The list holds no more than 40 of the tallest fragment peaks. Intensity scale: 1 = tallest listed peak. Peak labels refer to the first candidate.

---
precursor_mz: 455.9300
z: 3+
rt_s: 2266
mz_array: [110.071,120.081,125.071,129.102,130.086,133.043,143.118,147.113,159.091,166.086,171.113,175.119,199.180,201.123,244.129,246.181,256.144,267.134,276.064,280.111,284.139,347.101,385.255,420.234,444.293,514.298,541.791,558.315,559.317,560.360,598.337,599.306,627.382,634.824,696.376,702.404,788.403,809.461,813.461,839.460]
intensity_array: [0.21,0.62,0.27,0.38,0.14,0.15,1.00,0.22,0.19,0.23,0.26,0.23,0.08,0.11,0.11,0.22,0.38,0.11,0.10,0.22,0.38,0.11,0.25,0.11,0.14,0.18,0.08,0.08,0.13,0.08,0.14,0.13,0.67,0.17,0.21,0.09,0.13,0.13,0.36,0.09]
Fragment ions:
  147.113 y(1)
  246.181 y(2)
  702.404 y(6)
  839.460 y(7)
  420.234 y(7)++
  598.337 y(11)++
  171.113 b(2)
  129.102 y(1)-H2O
  130.086 y(1)-NH3
  143.118 a(2)
  244.129 int(SGV)
  110.071 H immonium
Top hit: GLSGVLHVEVEVK (90%)
PTMs: none
Chemical formula: C61H104N16O19
Monoisotopic mass: 1364.7664 Da
Backbone bonds with an ion: 5 of 12
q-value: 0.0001
Order not shown by the fragments: G1-L2, S3-L6, V8-E11
Likely also present: VADC(+57.02)LLHDVGIR, 3+, precursor 456.58. Ions: y(1) 175.119, y(4) 444.293, y(5) 559.317, y(6) 696.376, y(7) 809.461

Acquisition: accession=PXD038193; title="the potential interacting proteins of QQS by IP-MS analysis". Species: Arabidopsis thaliana. Sample details: material: anthers; time: flower stage 12-15; genotype: wild type; extract: anti-FLAG immunoprecipitation. Proteins were digested with trypsin. Setup: LTQ, HCD.